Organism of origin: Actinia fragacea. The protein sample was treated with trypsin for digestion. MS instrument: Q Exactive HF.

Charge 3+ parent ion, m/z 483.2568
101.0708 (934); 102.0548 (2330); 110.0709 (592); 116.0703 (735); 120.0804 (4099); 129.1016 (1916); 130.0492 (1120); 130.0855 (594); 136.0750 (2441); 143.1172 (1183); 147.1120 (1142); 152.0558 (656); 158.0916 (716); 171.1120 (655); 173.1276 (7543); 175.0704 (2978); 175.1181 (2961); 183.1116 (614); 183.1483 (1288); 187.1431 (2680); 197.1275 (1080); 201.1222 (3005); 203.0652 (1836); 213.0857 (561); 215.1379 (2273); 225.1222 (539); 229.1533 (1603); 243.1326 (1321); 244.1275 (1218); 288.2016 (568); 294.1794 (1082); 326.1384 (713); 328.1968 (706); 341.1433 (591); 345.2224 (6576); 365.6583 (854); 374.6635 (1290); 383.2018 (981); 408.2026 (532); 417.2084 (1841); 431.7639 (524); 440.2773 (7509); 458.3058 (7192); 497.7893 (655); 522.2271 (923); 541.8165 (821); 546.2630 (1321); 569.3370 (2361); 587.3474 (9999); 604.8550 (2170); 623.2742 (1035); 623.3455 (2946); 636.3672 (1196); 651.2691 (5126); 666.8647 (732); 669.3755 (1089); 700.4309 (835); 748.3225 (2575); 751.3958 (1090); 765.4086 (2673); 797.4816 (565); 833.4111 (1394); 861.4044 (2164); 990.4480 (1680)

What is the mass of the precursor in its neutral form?
1446.749 Da, found by subtracting 1.00728 from the m/z and multiplying the difference by 3.

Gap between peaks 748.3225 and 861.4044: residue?
A difference of 113.0819 is observed; it matches leucine or isoleucine (L/I), residue mass 113.0841.

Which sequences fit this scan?
  DSYREPIELGIR: 99%

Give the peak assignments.
  102.0548 imm. E
  136.0750 imm. Y
  143.1172 LG-CO internal
  158.0916 y1-NH3
  171.1120 LG internal
  175.0704 a2
  175.1181 y1
  203.0652 b2
  215.1379 IE-CO internal
  225.1222 IE-H2O internal
  243.1326 IE internal
  288.2016 y2
  294.1794 y5 2+
  326.1384 b5 2+
  328.1968 y3-NH3
  345.2224 y3
  365.6583 b6-H2O 2+
  374.6635 b6 2+
  383.2018 REP internal
  458.3058 y4
  522.2271 b4
  541.8165 y9 2+
  546.2630 YREP internal
  569.3370 y5-H2O
  587.3474 y5
  623.2742 a5
  623.3455 y10 2+
  651.2691 b5
  666.8647 y11 2+
  700.4309 y6
  748.3225 b6
  797.4816 y7
  833.4111 a7
  861.4044 b7
  990.4480 b8